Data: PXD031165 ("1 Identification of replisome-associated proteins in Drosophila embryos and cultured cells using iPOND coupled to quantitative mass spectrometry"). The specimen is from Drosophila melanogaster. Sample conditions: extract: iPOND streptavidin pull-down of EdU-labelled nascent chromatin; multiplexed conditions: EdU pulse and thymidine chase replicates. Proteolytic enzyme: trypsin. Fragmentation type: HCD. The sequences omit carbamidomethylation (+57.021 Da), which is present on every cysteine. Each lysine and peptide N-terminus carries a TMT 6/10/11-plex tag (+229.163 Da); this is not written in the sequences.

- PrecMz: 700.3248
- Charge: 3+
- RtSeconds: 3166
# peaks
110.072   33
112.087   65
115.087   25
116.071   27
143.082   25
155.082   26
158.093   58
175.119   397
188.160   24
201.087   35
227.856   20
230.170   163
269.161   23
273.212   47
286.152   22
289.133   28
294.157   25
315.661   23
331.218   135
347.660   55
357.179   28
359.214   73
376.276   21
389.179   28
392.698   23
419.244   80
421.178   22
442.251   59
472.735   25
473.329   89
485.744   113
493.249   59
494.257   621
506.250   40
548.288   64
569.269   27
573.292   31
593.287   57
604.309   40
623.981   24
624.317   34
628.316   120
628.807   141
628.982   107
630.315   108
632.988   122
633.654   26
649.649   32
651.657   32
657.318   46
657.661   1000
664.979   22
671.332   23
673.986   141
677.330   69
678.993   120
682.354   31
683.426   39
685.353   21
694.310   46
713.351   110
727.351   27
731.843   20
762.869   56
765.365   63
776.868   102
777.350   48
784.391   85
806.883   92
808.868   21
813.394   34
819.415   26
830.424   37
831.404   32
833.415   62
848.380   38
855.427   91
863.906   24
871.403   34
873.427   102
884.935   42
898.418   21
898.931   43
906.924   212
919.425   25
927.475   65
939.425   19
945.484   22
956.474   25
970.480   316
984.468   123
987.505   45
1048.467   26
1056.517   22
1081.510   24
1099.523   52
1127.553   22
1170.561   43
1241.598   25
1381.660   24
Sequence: EM[Oxidation]MGM[Oxidation]AAEPGREELMR (0.95); or EMM[Oxidation]GM[Oxidation]AAEPGREELMR (0.05)
Modified residues: oxidation on M2 and oxidation on M5; Elemental formula: C81[13C]4H144N23[15N]O29S4; Calculated mass: 2097.9518 Da; Precursor mass error: +0.3 ppm; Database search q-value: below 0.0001; Protein: Mitochondrial-processing peptidase subunit alpha (Mppa, Q7K3W2); Location: 441-456; Protein's organism: Drosophila melanogaster; Stretches of unproven order: M5-E8, P9-R11, L14-M15
Assignments under the best match: y1 (175.119), y3 (419.244), y4 (548.288), y5 (677.330), y8 (987.505), y8²⁺ (494.257), y13²⁺ (731.843), b1 (359.214), b2 (506.250), b4 (694.310), y1-NH3 (158.093), y2-NH3 (289.133), y7-NH3 (873.427), y8-NH3 (970.480), y8-NH3²⁺ (485.744), y9-NH3 (1099.523), y10-NH3 (1170.561), y11-NH3 (1241.598), b2-CH4SO (442.251), b3-CH4SO (573.292), b4-CH4SO (630.315), b5-CH4SO (777.350), b6-CH4SO (848.380), b7-CH4SO (919.425), b8-CH4SO (1048.467), a1 (331.218), precursor-CH4SO³⁺ (678.993), int. PGREE (569.269), int. PGREEL (682.354), imm R-NH3 (112.087), cleaved tag (230.170)